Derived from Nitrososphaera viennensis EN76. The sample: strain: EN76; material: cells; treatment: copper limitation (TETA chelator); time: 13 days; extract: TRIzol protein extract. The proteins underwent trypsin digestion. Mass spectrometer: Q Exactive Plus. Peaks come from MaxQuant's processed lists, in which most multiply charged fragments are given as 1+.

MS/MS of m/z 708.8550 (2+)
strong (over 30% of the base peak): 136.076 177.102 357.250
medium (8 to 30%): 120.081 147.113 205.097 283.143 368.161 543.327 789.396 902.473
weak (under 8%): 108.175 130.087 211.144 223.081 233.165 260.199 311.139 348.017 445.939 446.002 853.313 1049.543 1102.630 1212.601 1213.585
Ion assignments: 147.113 [y1 +K]; 260.199 [y2 +L]; 357.250 [y3 +P]; 543.327 [y4 +W]; 789.396 [y6 +MD]; 902.473 [y7 +I]; 1049.543 [y8 +F]; 1212.601 [y9 +Y]; 205.097 [b2 +GF]; 368.161 [b3 +Y]; 130.087 [y1-NH3]; 177.102 [a2]; 211.144 [int PL]; 283.143 [int FY-CO]; 311.139 [int FY]; 120.081 [F immonium]; 136.076 [Y immonium]
Proposed peptide: GFYFIMDWPLK (confidence 99%)
PTMs: none; Elemental formula: C72H97N13O15S; Precursor error: +0.5 ppm; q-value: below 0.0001; Taxon: Nitrososphaera viennensis; Precursor neutral mass: 1415.695 Da; Order not fixed by the main ion series: G1-F2, M6-D7